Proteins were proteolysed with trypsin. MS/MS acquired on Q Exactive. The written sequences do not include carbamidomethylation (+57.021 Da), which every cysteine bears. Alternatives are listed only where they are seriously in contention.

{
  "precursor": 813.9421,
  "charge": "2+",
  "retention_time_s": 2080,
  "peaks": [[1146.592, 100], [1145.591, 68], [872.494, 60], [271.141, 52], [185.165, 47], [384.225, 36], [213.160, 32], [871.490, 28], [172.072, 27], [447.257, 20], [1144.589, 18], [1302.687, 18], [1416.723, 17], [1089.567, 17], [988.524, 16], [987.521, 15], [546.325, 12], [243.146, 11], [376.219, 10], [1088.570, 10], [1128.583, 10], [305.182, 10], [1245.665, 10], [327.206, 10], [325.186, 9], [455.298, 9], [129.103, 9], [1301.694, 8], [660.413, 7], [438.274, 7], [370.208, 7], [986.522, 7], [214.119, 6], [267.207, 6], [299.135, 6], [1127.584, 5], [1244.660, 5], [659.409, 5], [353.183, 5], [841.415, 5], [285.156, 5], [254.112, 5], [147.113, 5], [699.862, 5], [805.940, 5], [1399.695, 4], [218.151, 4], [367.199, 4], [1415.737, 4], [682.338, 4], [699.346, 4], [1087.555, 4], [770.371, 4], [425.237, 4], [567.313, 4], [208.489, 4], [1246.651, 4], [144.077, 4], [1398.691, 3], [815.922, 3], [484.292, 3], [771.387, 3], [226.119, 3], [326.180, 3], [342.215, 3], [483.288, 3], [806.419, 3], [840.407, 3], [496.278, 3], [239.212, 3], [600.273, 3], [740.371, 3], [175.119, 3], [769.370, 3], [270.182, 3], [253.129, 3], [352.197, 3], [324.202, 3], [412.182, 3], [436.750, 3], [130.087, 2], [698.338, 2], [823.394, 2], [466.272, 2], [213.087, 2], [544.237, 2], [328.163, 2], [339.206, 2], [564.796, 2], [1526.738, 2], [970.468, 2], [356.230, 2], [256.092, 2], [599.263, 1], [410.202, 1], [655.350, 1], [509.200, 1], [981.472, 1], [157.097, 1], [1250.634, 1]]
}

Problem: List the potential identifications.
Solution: IVNGVGTDPDIVAASAK (near certain)

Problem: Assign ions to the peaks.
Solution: [(129.10, "y1-H2O"), (130.09, "y1-NH3"), (147.11, "y1"), (185.17, "a2"), (213.16, "b2"), (214.12, "int GVG"), (218.15, "y2"), (271.14, "int VNG"), (305.18, "y3"), (327.21, "b3"), (328.16, "int NGVG"), (356.23, "a4"), (367.20, "b4-NH3"), (370.21, "int VNGV"), (376.22, "y4"), (384.23, "b4"), (425.24, "int PDIV"), (447.26, "y5"), (455.30, "a5"), (466.27, "b5-NH3"), (483.29, "b5"), (496.28, "int PDIVA"), (546.33, "y6"), (567.31, "int PDIVAA"), (659.41, "y7"), (699.35, "y15-NH3(2+)"), (871.49, "y9"), (986.52, "y10"), (1087.56, "y11"), (1144.59, "y12")]